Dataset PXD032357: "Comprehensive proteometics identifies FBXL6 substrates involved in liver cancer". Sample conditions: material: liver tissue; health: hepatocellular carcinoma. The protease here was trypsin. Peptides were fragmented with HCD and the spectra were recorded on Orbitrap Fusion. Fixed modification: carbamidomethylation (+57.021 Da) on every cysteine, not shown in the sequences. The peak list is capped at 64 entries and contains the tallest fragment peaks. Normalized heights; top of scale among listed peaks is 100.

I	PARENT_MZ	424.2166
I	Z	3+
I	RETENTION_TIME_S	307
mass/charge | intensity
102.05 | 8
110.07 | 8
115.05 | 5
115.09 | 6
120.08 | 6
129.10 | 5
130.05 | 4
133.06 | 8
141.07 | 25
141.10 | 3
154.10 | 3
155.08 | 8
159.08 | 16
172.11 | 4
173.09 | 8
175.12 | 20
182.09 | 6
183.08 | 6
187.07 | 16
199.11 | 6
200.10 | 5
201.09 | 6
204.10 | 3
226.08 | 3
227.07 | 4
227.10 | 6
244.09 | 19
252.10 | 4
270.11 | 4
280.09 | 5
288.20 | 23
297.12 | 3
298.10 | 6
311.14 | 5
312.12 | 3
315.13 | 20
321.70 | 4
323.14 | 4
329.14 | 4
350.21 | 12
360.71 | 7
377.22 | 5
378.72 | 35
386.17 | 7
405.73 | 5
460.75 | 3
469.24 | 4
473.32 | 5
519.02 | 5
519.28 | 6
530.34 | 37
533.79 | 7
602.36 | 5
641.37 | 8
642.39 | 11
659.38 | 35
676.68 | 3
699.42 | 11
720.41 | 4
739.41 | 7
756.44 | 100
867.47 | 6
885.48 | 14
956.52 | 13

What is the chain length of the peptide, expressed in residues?
10 residues.

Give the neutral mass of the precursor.
The m/z less the proton mass (1.00728), all multiplied by 3, is 1269.628 Da.

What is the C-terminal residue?
R, arginine.

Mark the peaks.
y1 175.12
y2 288.20
y3 530.34
y4 659.38
y5 756.44
y5++ 378.72
y6 885.48
y7 956.52
b2 187.07
b3 315.13
b4 386.17
y4-H2O 641.37
y5-NH3 739.41
y6-H2O 867.47
y8-H2O++ 533.79
b3-H2O 297.12
b3-NH3 298.10
a2 159.08
QA-CO internal 172.11
AE-CO internal 173.09
AE-H2O internal 183.08
EP-CO internal 199.11
QA internal 200.10
AE internal 201.09
EP internal 227.10
DQ internal 244.09
QAE-H2O internal 311.14
QAE internal 329.14
PEK(gg) internal 469.24
imm(E) 102.05

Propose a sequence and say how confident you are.
ADQAEPEK(gg)LR
Probability: 99%

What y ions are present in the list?
y1, y2, y3, y4, y5, y6 and y7.

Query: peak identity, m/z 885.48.
Ion: y6. m/z: 885.48. Corresponds to the last 6 residues (EPEKLR), charge 1+.

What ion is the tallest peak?
You are looking at y5 at m/z 756.44, which corresponds to the last 5 residues (PEKLR), charge 1+.

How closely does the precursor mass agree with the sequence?
Referenced to the computed m/z of 424.2177, the error is -2.6 ppm.